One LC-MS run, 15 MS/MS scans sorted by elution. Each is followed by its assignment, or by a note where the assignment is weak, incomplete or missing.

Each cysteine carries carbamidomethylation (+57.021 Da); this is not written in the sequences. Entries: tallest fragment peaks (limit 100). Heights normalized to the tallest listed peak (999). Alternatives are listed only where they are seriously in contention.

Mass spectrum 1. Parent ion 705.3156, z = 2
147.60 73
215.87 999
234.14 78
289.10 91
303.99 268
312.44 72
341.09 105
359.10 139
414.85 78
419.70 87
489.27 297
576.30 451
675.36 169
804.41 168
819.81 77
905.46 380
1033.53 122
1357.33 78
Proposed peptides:
- ESCQTEVSPSASK, probability 99%
Mods: only the fixed ones | Bond coverage: 7 of 12 | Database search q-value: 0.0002 | Protein: Crystallin beta-gamma domain containing 3 (CRYBG3, G3MZ11) | Species: Bos taurus | Measured neutral mass: 1408.617 Da
Annotation:
234.14 → y2
489.27 → y5
576.30 → y6
675.36 → y7
804.41 → y8
905.46 → y9
1033.53 → y10
359.10 → b3-18
289.10 → internal-CQ

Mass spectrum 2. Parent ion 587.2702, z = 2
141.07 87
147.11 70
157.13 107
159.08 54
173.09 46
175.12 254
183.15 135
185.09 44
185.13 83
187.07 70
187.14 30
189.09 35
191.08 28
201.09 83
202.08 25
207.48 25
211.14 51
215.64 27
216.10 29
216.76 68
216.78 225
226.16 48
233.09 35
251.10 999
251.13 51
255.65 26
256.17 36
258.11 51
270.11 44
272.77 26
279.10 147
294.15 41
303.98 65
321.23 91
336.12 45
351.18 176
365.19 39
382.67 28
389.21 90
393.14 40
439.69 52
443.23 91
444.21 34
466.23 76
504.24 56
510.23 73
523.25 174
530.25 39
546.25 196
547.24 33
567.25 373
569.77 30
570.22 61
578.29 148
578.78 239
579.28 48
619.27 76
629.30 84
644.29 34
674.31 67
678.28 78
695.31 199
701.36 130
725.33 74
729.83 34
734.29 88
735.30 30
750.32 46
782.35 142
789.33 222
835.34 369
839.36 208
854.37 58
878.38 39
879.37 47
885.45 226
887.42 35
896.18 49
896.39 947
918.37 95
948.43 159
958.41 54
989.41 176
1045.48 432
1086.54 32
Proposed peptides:
- ALAEDQPNCR, probability 90%
Mods: only the fixed ones | Bond coverage: 6 of 9 | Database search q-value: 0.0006 | Protein: D-ribitol-5-phosphate cytidylyltransferase (CRPPA, E1BCH6) | Species: Bos taurus | Measured neutral mass: 1172.526 Da
Annotation:
175.12 → y1
546.25 → y4
674.31 → y5
789.33 → y6
918.37 → y7
989.41 → y8
185.13 → b2
256.17 → b3
157.13 → a2
Apparently also in the isolation window: KPITDDDVDR, charge 2, m/z 587.29; its peaks: b2 226.16, y3 389.21, y4 504.24, y5 619.27, y6 734.29, y7 835.34, y8 948.43, y9 1045.48

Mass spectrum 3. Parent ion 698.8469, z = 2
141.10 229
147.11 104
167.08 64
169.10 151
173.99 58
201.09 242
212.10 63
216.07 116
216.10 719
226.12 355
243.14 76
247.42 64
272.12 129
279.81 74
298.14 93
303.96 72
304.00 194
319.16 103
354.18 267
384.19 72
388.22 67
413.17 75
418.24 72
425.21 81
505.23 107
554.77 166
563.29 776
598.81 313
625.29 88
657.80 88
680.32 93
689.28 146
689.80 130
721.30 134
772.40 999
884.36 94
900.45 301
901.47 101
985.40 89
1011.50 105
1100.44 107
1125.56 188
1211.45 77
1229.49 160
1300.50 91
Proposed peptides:
- AEAPQQPQEAATR, probability 90%
Mods: none | Bond coverage: 5 of 12 | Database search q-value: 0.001 | Protein: EH domain binding protein 1 like 1 (EHBP1L1, E1BL45) | Species: Bos taurus | Measured neutral mass: 1395.679 Da
Annotation:
418.24 → y4
772.40 → y7
900.45 → y8
1125.56 → y10
563.29 → y10^2
598.81 → y11^2
201.09 → b2
272.12 → b3
625.29 → b6
554.77 → y10-17^2
141.10 → internal-AP-28
169.10 → internal-AP
226.12 → internal-PQ
298.14 → internal-EAP
354.18 → internal-PQQ
425.21 → internal-APQQ

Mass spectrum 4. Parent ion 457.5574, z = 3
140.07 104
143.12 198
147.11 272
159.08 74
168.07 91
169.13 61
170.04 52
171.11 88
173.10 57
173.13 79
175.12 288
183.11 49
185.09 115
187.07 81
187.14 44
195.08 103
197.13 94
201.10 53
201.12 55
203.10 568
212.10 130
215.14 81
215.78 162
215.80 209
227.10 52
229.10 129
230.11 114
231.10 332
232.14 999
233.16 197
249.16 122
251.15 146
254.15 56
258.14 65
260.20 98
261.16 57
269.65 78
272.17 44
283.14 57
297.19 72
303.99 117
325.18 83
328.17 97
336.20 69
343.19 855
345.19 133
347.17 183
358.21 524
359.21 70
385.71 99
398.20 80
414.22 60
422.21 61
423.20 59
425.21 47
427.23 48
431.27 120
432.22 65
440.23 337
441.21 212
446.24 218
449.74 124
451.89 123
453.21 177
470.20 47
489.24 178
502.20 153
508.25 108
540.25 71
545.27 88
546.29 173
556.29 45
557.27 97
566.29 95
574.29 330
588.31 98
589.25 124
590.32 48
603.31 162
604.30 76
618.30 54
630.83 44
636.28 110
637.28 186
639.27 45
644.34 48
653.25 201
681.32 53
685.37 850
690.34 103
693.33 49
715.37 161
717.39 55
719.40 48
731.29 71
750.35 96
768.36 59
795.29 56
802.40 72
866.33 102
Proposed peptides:
- LHSDIDSGDGNIK, probability 90%
Mods: none | Bond coverage: 9 of 12 | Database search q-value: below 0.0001 | Protein: Cadherin 11 (CDH11, A2VDQ6) | Species: Bos taurus | Measured neutral mass: 1369.650 Da
Annotation:
147.11 → y1
260.20 → y2
431.27 → y4
546.29 → y5
603.31 → y6
690.34 → y7
251.15 → b2
453.21 → b4
566.29 → b5
681.32 → b6
768.36 → b7
508.25 → y10-18^2
750.35 → b7-18
451.89 → parent-17^3

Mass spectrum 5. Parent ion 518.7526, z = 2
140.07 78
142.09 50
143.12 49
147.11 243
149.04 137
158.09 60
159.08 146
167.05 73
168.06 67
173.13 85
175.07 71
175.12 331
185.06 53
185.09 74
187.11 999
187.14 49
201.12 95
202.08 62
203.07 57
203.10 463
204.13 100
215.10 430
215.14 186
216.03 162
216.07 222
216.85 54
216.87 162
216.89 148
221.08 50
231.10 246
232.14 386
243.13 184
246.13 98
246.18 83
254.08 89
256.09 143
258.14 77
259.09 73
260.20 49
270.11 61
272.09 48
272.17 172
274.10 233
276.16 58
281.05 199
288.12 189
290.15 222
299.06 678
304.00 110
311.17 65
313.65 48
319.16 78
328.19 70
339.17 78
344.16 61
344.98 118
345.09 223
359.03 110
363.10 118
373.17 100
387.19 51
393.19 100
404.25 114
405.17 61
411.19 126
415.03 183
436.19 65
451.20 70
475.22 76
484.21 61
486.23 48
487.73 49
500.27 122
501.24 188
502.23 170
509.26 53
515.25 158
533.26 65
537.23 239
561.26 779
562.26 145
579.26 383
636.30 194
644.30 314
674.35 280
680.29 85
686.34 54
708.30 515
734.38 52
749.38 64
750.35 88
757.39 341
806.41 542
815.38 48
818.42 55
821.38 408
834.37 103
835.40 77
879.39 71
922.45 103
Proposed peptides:
- TEGLVTCEK, probability 99%
Mods: only the fixed ones | Bond coverage: 7 of 8 | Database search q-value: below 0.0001 | Protein: E74 like ETS transcription factor 2 (ELF2, A0ABI0NTZ4) | Species: Bos taurus | Measured neutral mass: 1035.491 Da
Annotation:
147.11 → y1
276.16 → y2
436.19 → y3
537.23 → y4
636.30 → y5
749.38 → y6
806.41 → y7
231.10 → b2
288.12 → b3
500.27 → b5
258.14 → y2-18
270.11 → b3-18
203.10 → a2
Apparently also in the isolation window: DSCIGVDDR, charge 2, m/z 518.72; its peaks: y1 175.12, b2 203.07, y2 290.15, b3 363.10, y3 405.17, y5 561.26, y6 674.35, y7 834.37

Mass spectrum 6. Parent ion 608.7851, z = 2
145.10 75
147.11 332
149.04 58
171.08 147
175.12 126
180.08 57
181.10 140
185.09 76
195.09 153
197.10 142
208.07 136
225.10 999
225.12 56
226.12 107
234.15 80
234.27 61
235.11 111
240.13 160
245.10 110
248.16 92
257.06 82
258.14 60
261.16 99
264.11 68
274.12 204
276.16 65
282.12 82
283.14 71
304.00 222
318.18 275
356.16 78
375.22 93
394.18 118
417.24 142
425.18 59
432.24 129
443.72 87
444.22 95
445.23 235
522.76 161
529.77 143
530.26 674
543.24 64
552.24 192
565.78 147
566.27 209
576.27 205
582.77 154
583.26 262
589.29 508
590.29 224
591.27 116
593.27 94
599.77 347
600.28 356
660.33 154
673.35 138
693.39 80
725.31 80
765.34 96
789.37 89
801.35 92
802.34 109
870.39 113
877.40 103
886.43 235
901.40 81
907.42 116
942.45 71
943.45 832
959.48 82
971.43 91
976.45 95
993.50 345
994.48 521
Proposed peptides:
- LCGPEAPSETR, probability 99%
Mods: only the fixed ones | Bond coverage: 7 of 10 | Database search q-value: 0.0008 | Protein: Pentraxin-related protein PTX3 (PTX3, Q0VCG9) | Species: Bos taurus | Measured neutral mass: 1215.556 Da
Annotation:
175.12 → y1
589.29 → y5
660.33 → y6
789.37 → y7
886.43 → y8
443.72 → y8^2
943.45 → y9
552.24 → y10^2
274.12 → b2
543.24 → y10-18^2
600.28 → parent-17^2
444.22 → y8^2 13C

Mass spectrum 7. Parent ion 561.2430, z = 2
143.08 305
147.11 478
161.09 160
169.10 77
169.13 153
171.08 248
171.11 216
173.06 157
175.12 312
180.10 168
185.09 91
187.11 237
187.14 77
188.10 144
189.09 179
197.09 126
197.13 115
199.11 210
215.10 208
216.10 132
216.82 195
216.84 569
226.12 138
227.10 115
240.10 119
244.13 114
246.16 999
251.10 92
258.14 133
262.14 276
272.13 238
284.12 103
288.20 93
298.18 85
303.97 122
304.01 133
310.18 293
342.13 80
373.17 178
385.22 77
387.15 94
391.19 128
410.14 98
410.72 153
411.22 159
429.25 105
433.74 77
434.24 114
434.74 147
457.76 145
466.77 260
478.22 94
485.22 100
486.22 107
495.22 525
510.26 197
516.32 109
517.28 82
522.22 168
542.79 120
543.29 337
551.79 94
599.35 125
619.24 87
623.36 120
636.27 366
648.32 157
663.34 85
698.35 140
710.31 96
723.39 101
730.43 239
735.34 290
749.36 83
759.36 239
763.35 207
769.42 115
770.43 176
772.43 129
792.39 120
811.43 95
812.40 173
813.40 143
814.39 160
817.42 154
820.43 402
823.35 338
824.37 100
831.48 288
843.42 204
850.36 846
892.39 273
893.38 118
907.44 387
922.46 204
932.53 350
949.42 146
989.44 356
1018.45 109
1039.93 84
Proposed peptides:
- GDVDVNMEDK, probability 99%
Mods: none | Bond coverage: 8 of 9 | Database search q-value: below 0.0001 | Protein: 1-phosphatidylinositol 4,5-bisphosphate phosphodiesterase gamma (PLCG2, A0AAA9S613) | Species: Bos taurus | Measured neutral mass: 1120.471 Da
Annotation:
147.11 → y1
262.14 → y2
391.19 → y3
522.22 → y4
636.27 → y5
735.34 → y6
850.36 → y7
949.42 → y8
173.06 → b2
272.13 → b3
387.15 → b4
486.22 → b5
373.17 → y3-18
619.24 → y5-17
244.13 → a3
Apparently also in the isolation window: STTTGHLIYK, charge 2, m/z 560.80; its peaks: b2 189.09, y2 310.18, b7 698.35, y6 730.43, b8 811.43, y7 831.48, y8 932.53

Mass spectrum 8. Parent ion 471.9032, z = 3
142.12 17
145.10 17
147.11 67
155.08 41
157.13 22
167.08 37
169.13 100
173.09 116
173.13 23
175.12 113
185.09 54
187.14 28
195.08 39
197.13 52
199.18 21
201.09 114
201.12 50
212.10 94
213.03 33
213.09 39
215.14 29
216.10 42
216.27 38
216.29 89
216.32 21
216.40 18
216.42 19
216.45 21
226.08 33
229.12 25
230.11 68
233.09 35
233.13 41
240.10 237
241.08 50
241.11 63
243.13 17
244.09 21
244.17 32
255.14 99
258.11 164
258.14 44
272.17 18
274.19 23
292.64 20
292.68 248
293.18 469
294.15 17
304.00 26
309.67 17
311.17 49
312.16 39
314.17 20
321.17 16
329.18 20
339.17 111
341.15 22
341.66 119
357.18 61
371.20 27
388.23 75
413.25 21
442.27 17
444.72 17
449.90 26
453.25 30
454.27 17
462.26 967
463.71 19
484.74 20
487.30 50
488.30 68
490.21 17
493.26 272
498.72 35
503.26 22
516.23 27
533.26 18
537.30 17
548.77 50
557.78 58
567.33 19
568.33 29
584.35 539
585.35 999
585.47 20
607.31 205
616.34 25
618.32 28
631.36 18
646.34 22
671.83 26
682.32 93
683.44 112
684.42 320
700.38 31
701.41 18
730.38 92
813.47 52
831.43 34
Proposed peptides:
- AEVEPGELERER, probability 90%
Mods: none | Bond coverage: 6 of 11 | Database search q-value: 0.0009 | Measured neutral mass: 1412.688 Da
Annotation:
175.12 → y1
831.43 → y6
493.26 → y8^2
557.78 → y9^2
607.31 → y10^2
671.83 → y11^2
201.09 → b2
484.74 → y8-17^2
548.77 → y9-18^2
173.09 → a2
Apparently also in the isolation window: QEVPVNVR, charge 2, m/z 470.76; its peaks: b2 258.11, y2 274.19, b3 357.18, y3 388.23, y4 487.30, y5 584.35

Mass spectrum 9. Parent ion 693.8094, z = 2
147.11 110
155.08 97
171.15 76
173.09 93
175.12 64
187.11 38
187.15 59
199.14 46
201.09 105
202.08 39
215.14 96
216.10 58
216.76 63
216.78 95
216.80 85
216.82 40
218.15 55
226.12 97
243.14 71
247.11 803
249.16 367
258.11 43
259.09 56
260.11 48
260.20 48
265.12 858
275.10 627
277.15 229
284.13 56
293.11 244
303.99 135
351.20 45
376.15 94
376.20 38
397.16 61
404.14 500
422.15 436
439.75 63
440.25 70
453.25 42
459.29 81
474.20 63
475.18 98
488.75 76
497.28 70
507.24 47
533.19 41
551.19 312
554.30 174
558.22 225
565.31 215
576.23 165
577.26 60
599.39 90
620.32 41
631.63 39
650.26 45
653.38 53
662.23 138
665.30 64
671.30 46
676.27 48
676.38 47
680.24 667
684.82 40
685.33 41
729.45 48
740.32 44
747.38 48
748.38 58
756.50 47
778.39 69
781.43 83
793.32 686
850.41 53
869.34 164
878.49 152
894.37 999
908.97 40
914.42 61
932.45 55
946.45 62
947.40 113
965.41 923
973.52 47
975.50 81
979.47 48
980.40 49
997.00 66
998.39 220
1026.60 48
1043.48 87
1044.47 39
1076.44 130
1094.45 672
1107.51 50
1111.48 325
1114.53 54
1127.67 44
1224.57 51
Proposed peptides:
- SQQEFM(ox)LMNSR, probability 90%
Mods: oxidation on M6 | Bond coverage: 7 of 10 | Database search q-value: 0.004 | Protein: Plasminogen receptor with a C-terminal lysine (PLGRKT, F6Q722) | Species: Bos taurus | Measured neutral mass: 1385.604 Da
Annotation:
175.12 → y1
376.20 → y3
507.24 → y4
620.32 → y5
914.42 → y7
1043.48 → y8
216.10 → b2
979.47 → y8-64
577.26 → y9-18^2
684.82 → parent-18^2

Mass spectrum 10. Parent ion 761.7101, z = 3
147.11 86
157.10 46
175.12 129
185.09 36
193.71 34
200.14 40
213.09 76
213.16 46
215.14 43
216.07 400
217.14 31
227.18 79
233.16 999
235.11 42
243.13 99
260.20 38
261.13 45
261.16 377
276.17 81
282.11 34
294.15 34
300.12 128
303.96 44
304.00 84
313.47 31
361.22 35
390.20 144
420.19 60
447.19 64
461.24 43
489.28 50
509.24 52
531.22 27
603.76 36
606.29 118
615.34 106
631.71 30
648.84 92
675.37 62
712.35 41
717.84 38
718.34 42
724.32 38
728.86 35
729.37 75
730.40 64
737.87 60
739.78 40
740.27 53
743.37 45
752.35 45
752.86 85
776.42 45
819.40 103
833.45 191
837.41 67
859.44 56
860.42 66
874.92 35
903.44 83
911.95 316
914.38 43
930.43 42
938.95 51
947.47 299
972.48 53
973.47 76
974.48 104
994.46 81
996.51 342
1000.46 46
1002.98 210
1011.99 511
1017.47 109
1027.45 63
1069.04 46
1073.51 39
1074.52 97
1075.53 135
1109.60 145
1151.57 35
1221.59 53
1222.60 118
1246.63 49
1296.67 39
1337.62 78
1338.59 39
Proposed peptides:
- FIEAGQYNNHLYGTSVQSVR, probability 99%
Mods: none | Bond coverage: 13 of 19 | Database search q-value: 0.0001 | Protein: Disks large homolog 1 (DLG1, A0A3Q1MC76) | Species: Bos taurus | Measured neutral mass: 2282.108 Da
Annotation:
175.12 → y1
361.22 → y3
489.28 → y4
675.37 → y6
776.42 → y7
833.45 → y8
996.51 → y9
1109.60 → y10
737.87 → y13^2
819.40 → y14^2
911.95 → y16^2
947.47 → y17^2
1011.99 → y18^2
261.16 → b2
390.20 → b3
461.24 → b4
728.86 → y13-18^2
729.37 → y13-17^2
874.92 → y15-17^2
903.44 → y16-17^2
938.95 → y17-17^2
1002.98 → y18-18^2
233.16 → a2
215.14 → internal-IE-28
243.13 → internal-IE

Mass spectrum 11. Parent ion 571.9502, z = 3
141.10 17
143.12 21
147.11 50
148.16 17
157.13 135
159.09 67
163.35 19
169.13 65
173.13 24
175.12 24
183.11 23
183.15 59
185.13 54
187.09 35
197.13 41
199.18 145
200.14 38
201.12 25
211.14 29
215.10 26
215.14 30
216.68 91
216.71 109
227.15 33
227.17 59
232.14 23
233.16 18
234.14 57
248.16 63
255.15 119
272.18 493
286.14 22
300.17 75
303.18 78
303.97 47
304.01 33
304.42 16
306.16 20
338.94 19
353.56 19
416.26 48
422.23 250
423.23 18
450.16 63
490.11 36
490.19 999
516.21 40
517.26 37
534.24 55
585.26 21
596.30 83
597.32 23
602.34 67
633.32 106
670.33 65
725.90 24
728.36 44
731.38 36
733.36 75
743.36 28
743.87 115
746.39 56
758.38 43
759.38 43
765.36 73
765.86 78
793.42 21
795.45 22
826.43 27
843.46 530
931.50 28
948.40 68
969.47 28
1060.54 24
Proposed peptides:
- ALANM(ox)HESLEWLAGR, probability 90%
Mods: oxidation on M5 | Bond coverage: 9 of 14 | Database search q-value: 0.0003 | Protein: Exocyst complex component Sec8 (EXOC4, A6QLD1) | Species: Bos taurus | Measured neutral mass: 1712.829 Da
Annotation:
175.12 → y1
232.14 → y2
303.18 → y3
416.26 → y4
602.34 → y5
731.38 → y6
931.50 → y8
1060.54 → y9
765.36 → y13^2
185.13 → b2
733.36 → b13-17^2
157.13 → a2
159.09 → W immonium
765.86 → y13^2 13C

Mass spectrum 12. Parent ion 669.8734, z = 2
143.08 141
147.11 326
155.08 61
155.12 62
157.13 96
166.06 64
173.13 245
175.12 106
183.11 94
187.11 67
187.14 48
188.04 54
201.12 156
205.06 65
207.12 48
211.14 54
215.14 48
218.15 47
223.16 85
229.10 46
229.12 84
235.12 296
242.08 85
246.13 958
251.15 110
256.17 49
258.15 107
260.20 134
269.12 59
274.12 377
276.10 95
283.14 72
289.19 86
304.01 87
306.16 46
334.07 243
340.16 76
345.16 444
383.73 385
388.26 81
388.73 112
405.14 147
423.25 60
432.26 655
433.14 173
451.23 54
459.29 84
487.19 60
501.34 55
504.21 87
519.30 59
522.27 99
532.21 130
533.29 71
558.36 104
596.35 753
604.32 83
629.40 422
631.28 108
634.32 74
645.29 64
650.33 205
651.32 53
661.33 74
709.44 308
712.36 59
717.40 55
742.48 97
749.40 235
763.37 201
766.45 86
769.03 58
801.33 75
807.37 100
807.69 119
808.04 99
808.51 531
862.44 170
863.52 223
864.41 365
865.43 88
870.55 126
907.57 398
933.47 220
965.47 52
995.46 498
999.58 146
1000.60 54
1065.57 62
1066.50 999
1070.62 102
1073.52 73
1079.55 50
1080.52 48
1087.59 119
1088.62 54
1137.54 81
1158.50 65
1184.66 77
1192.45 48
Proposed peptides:
- GPNAEQLQQLLK, probability 90%
Mods: none | Bond coverage: 9 of 11 | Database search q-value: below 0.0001 | Measured neutral mass: 1337.732 Da
Annotation:
147.11 → y1
260.20 → y2
501.34 → y4
629.40 → y5
742.48 → y6
870.55 → y7
999.58 → y8
1070.62 → y9
1184.66 → y10
155.08 → b2
269.12 → b3
340.16 → b4
1079.55 → b10
Apparently also in the isolation window: CLAMDVQAFER, charge 2, m/z 670.31; its peaks: y1 175.12, b2 274.12, b3 345.16, y3 451.23, y4 522.27, y5 650.33, y6 749.40, y8 995.46, y9 1066.50

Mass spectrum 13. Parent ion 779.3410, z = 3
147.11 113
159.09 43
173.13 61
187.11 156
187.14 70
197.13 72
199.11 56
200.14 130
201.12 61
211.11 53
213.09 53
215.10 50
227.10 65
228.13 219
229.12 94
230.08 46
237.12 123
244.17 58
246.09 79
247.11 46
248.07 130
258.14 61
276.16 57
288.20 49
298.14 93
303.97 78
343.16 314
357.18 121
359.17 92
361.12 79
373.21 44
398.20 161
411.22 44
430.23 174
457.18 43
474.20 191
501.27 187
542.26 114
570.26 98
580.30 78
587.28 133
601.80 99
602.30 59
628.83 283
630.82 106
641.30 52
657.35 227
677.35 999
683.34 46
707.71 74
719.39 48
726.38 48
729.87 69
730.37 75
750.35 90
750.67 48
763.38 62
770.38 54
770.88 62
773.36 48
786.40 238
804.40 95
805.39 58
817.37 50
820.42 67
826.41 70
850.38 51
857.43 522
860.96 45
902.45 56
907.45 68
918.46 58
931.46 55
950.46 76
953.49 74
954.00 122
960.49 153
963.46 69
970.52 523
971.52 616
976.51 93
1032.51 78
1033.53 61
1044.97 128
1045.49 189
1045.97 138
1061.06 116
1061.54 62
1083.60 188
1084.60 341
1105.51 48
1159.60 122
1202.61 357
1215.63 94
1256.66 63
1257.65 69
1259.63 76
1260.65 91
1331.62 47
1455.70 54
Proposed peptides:
- SCCDYSLHVDITHWNDSVK, probability 60%
Measured neutral mass: 2335.001 Da
Annotation:
147.11 → y1
907.45 → y15^2
1044.97 → y17^2
248.07 → b2
430.23 → y4-18
730.37 → y6-18
159.09 → W immonium

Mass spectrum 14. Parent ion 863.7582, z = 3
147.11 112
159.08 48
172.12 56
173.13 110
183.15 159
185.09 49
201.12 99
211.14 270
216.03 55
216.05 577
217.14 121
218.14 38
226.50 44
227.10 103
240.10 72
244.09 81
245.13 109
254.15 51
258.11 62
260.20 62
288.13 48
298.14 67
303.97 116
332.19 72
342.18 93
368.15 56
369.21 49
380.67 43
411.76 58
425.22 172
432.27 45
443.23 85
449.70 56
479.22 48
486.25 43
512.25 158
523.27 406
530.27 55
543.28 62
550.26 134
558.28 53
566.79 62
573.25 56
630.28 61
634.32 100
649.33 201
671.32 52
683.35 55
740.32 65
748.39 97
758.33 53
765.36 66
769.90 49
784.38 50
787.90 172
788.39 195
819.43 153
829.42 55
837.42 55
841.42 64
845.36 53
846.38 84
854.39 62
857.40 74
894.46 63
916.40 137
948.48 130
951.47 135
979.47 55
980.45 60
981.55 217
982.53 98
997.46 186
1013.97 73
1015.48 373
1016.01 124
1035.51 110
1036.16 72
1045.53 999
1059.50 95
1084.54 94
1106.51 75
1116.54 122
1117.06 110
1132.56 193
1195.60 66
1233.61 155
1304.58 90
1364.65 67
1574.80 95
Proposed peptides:
- SLQDEGQSAVPLMTSPEAVVAM(ox)GQK, probability 99%
Mods: oxidation on M22 | Bond coverage: 19 of 24 | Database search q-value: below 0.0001 | Protein: Microtubule-associated protein 4 (MAP4, P36225) | Species: Bos taurus | Measured neutral mass: 2588.253 Da
Annotation:
147.11 → y1
332.19 → y3
479.22 → y4
550.26 → y5
649.33 → y6
748.39 → y7
819.43 → y8
948.48 → y9
1045.53 → y10
523.27 → y10^2
1132.56 → y11
566.79 → y11^2
1233.61 → y12
1364.65 → y13
1574.80 → y15
787.90 → y15^2
837.42 → y16^2
201.12 → b2
573.25 → b5
630.28 → b6
758.33 → b7
845.36 → b8
916.40 → b9
1015.48 → b10
558.28 → y11-17^2
740.32 → b7-18
997.46 → b10-18
173.13 → a2
159.08 → internal-SA
183.15 → internal-PL-28
185.09 → internal-SP
211.14 → internal-PL
217.14 → internal-LM-28
227.10 → internal-PE
244.09 → internal-QD
245.13 → internal-LM
298.14 → internal-PEA
342.18 → internal-PLM
443.23 → internal-PLMT
788.39 → y15^2 13C

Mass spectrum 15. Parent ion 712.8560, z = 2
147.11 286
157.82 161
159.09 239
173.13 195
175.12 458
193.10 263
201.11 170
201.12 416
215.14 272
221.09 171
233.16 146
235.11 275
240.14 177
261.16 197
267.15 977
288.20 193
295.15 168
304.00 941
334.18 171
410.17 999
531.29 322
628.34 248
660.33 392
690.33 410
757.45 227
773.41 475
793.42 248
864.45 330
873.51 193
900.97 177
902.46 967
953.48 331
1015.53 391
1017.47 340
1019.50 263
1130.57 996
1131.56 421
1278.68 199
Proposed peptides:
- FFDIELENLER, probability 99%
Mods: none | Bond coverage: 7 of 10 | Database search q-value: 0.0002 | Protein: Serine/threonine-protein kinase 10 (STK10, E1BK52) | Species: Bos taurus | Measured neutral mass: 1423.697 Da
Annotation:
175.12 → y1
531.29 → y4
660.33 → y5
773.41 → y6
902.46 → y7
1015.53 → y8
1130.57 → y9
295.15 → b2
410.17 → b3
267.15 → a2

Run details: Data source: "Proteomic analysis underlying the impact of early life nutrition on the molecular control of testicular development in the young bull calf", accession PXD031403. The sample comes from Bos taurus. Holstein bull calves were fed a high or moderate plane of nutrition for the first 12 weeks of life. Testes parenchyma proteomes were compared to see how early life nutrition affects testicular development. The sample: material: testes parenchyma. Protease for the digest: trypsin. Instrument: Q Exactive; fragmentation: HCD.